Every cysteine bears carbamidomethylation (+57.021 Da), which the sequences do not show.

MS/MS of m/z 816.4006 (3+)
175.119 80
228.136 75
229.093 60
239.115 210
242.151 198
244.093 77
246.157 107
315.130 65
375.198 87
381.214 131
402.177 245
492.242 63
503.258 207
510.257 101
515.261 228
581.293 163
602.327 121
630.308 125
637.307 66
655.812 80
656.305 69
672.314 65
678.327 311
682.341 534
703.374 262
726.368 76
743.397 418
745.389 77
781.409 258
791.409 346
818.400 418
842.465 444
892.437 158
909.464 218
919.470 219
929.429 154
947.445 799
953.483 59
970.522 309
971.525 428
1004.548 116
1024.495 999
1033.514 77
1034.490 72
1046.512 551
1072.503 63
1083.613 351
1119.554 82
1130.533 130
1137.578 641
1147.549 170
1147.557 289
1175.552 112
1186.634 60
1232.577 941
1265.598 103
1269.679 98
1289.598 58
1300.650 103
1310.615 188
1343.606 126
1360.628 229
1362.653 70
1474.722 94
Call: THYLYLQNNYIDQVTAESFK
Chance of being right: 99%
Calculated mass: 2446.1805 Da
Precursor error: -0.2 ppm
Source protein: Proline/arginine-rich end leucine-rich repeat protein (prelp, F1QY29)
Location: 106-125
Organism: Danio rerio
Measured neutral mass: 2446.180 Da
Peak identities:
175.119 80 ?
228.136 75 int. QV
229.093 60 int. NN
239.115 210 b2
242.151 198 int. LQ
244.093 77 int. DQ
246.157 107 ?
315.130 65 ?
375.198 87 ?
381.214 131 y3
402.177 245 b3
492.242 63 y4-H2O
503.258 207 ?
510.257 101 y4
515.261 228 b4
581.293 163 y5
602.327 121 ?
630.308 125 ?
637.307 66 ?
655.812 80 b10++
656.305 69 ?
672.314 65 ?
678.327 311 b5
682.341 534 y6
703.374 262 ?
726.368 76 ?
743.397 418 ?
745.389 77 ?
781.409 258 y7
791.409 346 b6
818.400 418 ?
842.465 444 ?
892.437 158 y8-NH3
909.464 218 y8
919.470 219 b7
929.429 154 ?
947.445 799 ?
953.483 59 ?
970.522 309 ?
971.525 428 ?
1004.548 116 ?
1024.495 999 y9
1033.514 77 b8
1034.490 72 ?
1046.512 551 ?
1072.503 63 ?
1083.613 351 ?
1119.554 82 a9
1130.533 130 b9-NH3
1137.578 641 y10
1147.549 170 b9
1147.557 289 ?
1175.552 112 ?
1186.634 60 ?
1232.577 941 ?
1265.598 103 ?
1269.679 98 ?
1289.598 58 ?
1300.650 103 y11
1310.615 188 b10
1343.606 126 ?
1360.628 229 ?
1362.653 70 ?
1474.722 94 ?

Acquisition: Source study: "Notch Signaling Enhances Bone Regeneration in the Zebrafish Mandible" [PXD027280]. The biological source of the sample is Danio rerio. Conditions of this sample: material: regenerating mandible tissue. The protein sample was treated with trypsin for digestion. Instrument used: Q Exactive HF. Peaks come from MaxQuant's processed lists, in which most multiply charged fragments are given as 1+.